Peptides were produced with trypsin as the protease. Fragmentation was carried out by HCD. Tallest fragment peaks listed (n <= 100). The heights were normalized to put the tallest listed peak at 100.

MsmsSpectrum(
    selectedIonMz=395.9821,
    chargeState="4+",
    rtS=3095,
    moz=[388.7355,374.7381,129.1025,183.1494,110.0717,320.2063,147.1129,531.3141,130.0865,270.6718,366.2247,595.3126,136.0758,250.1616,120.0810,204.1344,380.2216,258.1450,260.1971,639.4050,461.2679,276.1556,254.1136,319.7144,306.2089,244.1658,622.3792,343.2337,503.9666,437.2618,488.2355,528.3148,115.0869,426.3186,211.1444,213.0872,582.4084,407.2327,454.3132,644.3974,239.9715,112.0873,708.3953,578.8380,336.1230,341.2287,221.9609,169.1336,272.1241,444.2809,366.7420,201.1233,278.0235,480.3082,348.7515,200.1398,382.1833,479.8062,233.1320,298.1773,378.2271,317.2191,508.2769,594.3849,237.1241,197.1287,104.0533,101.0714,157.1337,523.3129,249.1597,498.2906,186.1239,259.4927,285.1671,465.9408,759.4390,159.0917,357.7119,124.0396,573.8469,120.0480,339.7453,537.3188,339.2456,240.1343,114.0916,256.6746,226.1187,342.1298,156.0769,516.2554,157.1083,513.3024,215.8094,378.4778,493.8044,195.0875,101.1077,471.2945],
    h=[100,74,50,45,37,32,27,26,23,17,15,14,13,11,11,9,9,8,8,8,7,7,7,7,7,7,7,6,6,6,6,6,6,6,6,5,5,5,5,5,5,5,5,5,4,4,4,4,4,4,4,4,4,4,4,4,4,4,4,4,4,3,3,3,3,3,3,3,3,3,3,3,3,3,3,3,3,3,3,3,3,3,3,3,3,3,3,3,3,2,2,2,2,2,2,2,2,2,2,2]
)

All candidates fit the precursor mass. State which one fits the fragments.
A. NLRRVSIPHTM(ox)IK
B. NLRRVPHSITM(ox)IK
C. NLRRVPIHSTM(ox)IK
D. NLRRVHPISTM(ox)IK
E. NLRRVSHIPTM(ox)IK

Choose D, NLRRVHPISTM(ox)IK. Matched ions (b and y): 8 for A, 10 for B, 10 for C, 14 for D and 8 for E.

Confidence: very strong, 99%
Ions assigned: [(101.1077, "immonium K"), (104.0533, "immonium M"), (110.0717, "immonium H"), (112.0873, "immonium R-NH3"), (129.1025, "y1-H2O"), (130.0865, "y1-NH3"), (147.1129, "y1"), (183.1494, "int(PI-CO)"), (200.1398, "a2"), (201.1233, "int(IS)"), (211.1444, "int(PI)"), (259.4927, "b6+++"), (260.1971, "y2"), (270.6718, "b4++"), (298.1773, "int(PIS)"), (320.2063, "b5++"), (336.1230, "int(STM(ox))"), (343.2337, "y3-CH4SO"), (366.2247, "b3-H2O"), (380.2216, "b6-NH3++"), (388.7355, "b6++"), (407.2327, "y3"), (437.2618, "b7++"), (444.2809, "y4-CH4SO"), (493.8044, "b8++"), (508.2769, "y4"), (523.3129, "b4-NH3"), (528.3148, "b9-H2O++"), (531.3141, "y5-CH4SO"), (537.3188, "b9++"), (578.8380, "b10-H2O++"), (595.3126, "y5"), (622.3792, "b5-NH3"), (639.4050, "b5"), (644.3974, "y6-CH4SO"), (708.3953, "y6"), (759.4390, "b6-NH3")]
Another precursor seems to contribute: RLAIKLPDEK, 3+, precursor 394.91. Ions: y2 276.1556, b3 341.2287, b4 454.3132, y4 488.2355, b5 582.4084